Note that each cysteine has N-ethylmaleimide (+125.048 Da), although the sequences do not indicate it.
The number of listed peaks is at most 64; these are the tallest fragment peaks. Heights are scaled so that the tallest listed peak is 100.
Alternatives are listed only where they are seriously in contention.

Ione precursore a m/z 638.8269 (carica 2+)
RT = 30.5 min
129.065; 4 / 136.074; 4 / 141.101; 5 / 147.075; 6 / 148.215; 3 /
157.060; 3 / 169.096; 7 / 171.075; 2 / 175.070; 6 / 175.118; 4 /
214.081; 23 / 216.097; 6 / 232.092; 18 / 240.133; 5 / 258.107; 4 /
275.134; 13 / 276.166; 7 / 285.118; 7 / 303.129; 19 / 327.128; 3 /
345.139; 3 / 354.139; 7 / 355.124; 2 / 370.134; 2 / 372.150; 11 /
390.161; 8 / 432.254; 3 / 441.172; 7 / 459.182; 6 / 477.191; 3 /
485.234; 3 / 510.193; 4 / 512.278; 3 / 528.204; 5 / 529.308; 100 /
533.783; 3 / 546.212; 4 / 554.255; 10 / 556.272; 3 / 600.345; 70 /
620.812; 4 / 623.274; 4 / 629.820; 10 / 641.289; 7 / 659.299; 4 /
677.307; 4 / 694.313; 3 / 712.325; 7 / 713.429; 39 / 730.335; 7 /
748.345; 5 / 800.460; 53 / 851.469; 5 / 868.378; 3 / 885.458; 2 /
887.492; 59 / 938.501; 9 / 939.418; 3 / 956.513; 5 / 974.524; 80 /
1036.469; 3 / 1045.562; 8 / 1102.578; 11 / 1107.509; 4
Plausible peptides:
  SSGASSSLAPGVTR: very high, 99%
Modified residues: none
Molecular formula: C51H89N17O21
Theoretical neutral mass: 1275.6419 Da
Error: -2.1 ppm
Cleavages seen: 11 of 13
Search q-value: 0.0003
Protein's organism: Rhodotorula toruloides
Precursor neutral mass: 1275.639 Da
Residues the ladder does not order: G11-V12
Fragment assignments: 529.308 y5, 974.524 y10, 600.345 y6, 887.492 y9, 800.460 y8, 713.429 y7, 214.081 b3-H2O, 303.129 b4, 232.092 b3, 275.134 a4, 1102.578 y12, 372.150 b5-H2O, 629.820 precursor-H2O++, 390.161 b5, 1045.562 y11, 285.118 b4-H2O, 730.335 b9-H2O, 169.096 internal AP, 276.166 y2, 175.070 b2, 216.097 internal SGA, 147.075 a2, 459.182 b6-H2O, 141.101 internal AP-CO, 956.513 y10-H2O, 748.345 b9, 659.299 b8-H2O, 175.118 y1, 129.065 internal GA, 546.212 b7-H2O, 677.307 b8, 157.060 b2-H2O, 432.254 y4, 477.191 b6, 512.278 y5-NH3

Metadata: Species listed for the study: Yarrowia lipolytica and Rhodotorula toruloides. Sample details: strain: IFO0880; material: cells; method: label-free data-dependent acquisition, Orbitrap Fusion Lumos. Cleavage enzyme: trypsin. Fragmented using HCD.